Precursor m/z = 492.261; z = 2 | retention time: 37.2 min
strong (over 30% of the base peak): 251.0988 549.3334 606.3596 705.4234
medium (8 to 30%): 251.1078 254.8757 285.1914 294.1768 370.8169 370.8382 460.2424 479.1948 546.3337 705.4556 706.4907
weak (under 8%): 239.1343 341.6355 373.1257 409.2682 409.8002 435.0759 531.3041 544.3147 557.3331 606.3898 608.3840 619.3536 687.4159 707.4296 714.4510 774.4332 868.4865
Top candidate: DYVGAALFK
How sure: 0.99
Theoretical neutral mass: 982.5124 Da | Bond coverage: 5 of 8 | Protein: LysR-family transcriptional regulator (CCNA_01174, A0A0H3C7A7) | Residues: 51-59 | Measured neutral mass: 982.507 Da | Cleavage: one end was not made by the enzyme
Peaks accounted for: a2 = 251.10, y2 = 294.18, y5 = 549.33, y6 = 606.36, y7 = 705.42, y8 = 868.49

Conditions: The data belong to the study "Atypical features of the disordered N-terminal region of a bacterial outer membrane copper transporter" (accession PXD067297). The origin of the sample is Caulobacter vibrioides NA1000. Proteolysis: trypsin. Recorded on timsTOF Pro.